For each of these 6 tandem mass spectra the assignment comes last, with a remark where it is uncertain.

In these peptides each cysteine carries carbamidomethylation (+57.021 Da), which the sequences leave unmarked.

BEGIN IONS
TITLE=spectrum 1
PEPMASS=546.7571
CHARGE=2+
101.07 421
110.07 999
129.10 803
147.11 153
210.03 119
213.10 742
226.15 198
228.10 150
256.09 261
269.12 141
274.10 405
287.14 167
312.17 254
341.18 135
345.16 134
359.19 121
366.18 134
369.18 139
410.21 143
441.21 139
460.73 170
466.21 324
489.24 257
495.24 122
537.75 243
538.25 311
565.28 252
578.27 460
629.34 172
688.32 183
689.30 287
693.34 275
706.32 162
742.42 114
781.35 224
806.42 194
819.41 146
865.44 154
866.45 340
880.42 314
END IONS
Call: no peptide assigned
Neutral mass: 1091.500 Da

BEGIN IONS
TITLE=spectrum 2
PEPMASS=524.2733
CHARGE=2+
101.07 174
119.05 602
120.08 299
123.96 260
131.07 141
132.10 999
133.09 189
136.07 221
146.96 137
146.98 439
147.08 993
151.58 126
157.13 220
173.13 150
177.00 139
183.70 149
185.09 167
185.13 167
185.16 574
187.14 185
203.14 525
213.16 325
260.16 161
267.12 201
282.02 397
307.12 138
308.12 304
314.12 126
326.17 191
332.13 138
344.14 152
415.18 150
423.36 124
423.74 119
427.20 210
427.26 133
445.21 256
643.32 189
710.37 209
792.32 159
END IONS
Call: EMALIETLGA (confidence 75%) / another sequence or form (confidence 25%)
Neutral mass: 1046.532 Da
Explained peaks:
147.08: y2
260.16: y3
332.13: b3
445.21: b4
314.12: b3-H2O
427.20: b4-H2O

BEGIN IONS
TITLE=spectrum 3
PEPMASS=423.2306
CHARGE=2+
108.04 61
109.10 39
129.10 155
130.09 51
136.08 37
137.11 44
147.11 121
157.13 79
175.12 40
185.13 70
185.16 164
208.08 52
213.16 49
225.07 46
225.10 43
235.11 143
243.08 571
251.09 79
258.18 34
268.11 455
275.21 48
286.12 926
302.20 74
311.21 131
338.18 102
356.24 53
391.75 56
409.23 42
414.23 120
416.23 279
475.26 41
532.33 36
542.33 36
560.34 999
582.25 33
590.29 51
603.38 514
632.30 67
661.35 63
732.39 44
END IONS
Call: AALDSAAAR (confidence 40%) / another sequence or form (confidence 60%)
Neutral mass: 844.447 Da
Explained peaks:
175.12: y1
475.26: y5
590.29: y6
414.23: parent-H2O 2+

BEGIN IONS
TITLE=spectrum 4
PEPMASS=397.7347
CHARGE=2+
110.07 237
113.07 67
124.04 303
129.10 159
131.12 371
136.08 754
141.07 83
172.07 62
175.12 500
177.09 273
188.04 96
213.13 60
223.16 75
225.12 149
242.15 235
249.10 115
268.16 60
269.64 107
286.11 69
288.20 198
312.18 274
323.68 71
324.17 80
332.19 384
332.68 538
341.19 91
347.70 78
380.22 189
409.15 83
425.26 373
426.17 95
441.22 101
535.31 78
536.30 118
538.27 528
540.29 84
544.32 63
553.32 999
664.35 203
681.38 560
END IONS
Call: LQGAHLR (confidence 90%)
Modifications: none
Molecular formula: C34H59N13O9
Error: -1.3 ppm
Bond coverage: 5 of 6
Organism: Homo sapiens
Neutral mass: 793.455 Da
Residues whose order the peaks leave open: G3-A4
Explained peaks:
175.12: y1
288.20: y2
425.26: y3
553.32: y5
681.38: y6
341.19: y6 2+
242.15: b2
664.35: y6-NH3
332.68: y6-NH3 2+
225.12: b2-NH3
110.07: immonium H

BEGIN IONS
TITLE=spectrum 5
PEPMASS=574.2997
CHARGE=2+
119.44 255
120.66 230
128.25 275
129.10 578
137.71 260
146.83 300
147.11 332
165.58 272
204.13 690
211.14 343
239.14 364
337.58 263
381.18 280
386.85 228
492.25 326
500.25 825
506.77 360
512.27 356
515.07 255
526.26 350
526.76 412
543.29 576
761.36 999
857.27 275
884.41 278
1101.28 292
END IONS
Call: unassigned
Neutral mass: 1146.585 Da

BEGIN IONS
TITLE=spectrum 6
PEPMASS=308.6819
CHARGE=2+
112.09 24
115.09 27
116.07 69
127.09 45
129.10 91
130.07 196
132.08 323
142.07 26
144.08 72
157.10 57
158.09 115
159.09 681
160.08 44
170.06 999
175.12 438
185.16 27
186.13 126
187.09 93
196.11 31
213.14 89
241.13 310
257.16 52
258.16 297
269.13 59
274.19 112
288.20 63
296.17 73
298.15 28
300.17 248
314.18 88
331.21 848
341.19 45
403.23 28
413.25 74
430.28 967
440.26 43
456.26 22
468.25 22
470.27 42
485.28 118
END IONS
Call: unknown
Neutral mass: 615.349 Da

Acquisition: The study's record names Homo sapiens and Burkholderia thailandensis. Enzymatic digestion was performed using trypsin. Data acquired on Q Exactive.